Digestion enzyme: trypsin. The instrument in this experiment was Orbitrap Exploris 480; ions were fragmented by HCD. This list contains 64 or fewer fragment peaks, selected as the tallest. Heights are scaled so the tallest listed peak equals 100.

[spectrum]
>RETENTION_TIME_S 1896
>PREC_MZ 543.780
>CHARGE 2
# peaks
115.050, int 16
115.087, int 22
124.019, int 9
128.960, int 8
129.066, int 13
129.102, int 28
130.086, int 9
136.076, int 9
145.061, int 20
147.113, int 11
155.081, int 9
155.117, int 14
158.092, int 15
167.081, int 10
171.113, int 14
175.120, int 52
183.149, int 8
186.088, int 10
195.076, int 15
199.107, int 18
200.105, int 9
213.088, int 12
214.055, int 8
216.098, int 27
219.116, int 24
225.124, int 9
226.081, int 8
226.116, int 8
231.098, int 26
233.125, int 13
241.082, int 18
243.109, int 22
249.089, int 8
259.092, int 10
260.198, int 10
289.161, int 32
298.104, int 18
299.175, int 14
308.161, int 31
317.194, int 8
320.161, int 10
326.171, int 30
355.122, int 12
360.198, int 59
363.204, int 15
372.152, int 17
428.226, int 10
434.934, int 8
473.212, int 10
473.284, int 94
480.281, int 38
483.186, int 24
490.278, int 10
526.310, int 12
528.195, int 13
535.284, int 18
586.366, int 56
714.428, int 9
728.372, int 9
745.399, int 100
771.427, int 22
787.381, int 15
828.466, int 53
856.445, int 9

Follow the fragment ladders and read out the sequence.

The uncharged mass of the precursor at m/z 543.780 (2+) is 1085.545 Da.

The y series goes from the C-terminus, and its starting value is water plus a proton (19.018):
y1 175.120: +156.102 = R
y ion 289.161: +114.041 = perhaps N, or G + G
y ion 360.198: +71.037 = A
y ion 473.284: +113.086 = L/I
y ion 586.366: +113.082 = L/I
y ion 714.428: +128.062 = Q
y ion 828.466: +114.038 = perhaps N, or G + G
Taking the last y ion from MH+ leaves 258.09 = perhaps E + E

Reading, N- to C-terminus: (258.09 Da)(114.038 Da)QLLA(114.041 Da)R (unresolved stretches are given as masses). I and L are not distinguished.

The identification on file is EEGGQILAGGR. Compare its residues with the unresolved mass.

- EE: calculated 258.085, observed 258.09
- GG: calculated 114.043, observed 114.038
- GG: calculated 114.043, observed 114.041
Peptide mass: 1085.547 Da (calculated).

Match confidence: 99%
Assignments:
158.09: y1-NH3
175.12: y1
186.09: int. AGG
231.10: a2
241.08: b2-H2O
243.11: int. GGQ
259.09: b2
289.16: y3
298.10: b3-H2O
355.12: b4-H2O
360.20: y4
372.15: int. EGGQ
473.28: y5
483.19: b5-H2O
586.37: y6
714.43: y7
828.47: y9